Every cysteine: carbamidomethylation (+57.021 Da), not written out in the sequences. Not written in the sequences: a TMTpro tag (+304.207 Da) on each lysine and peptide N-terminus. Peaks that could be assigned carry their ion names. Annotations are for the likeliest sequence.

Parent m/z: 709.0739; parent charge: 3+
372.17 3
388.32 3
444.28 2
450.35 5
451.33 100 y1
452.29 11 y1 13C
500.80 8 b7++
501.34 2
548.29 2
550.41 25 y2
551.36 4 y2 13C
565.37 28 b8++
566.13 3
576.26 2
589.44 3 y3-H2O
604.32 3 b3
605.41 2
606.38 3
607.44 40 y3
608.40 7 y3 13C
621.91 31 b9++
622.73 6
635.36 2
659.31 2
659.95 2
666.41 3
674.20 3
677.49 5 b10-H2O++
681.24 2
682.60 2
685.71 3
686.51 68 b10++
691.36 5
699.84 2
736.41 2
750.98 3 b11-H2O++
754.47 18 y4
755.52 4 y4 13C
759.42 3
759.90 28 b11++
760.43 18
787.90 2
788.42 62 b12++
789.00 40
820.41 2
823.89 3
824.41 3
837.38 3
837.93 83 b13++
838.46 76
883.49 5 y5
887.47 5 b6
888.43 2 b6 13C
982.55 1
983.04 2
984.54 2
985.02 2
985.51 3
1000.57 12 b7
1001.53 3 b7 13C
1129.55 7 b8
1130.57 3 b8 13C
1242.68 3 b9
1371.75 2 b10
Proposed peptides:
* ALDPDAIELEFGVK (confidence 99%)
Mods: only the fixed ones
Molecular formula: C85[13C]14H159N17[15N]4O29
Monoisotopic mass: 2124.1964 Da
Precursor mass error: +1.6 ppm
Share of listed intensity explained: 73%
Cleavages seen: 9 of 13
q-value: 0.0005
From protein: Trypsin-co-occurring domain-containing protein (KY5_6889, A0A291QK50)

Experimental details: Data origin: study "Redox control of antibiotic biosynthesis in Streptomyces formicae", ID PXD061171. The sample was sourced from Streptomyces formicae. Experimental condition: material: whole-cell biomass; medium: SFM agar; time: 5 days growth. The peptides result from digestion with trypsin. The measurements used Orbitrap Eclipse as the mass spectrometer and CID for fragmentation. Fragment tolerance: 0.5 m/z.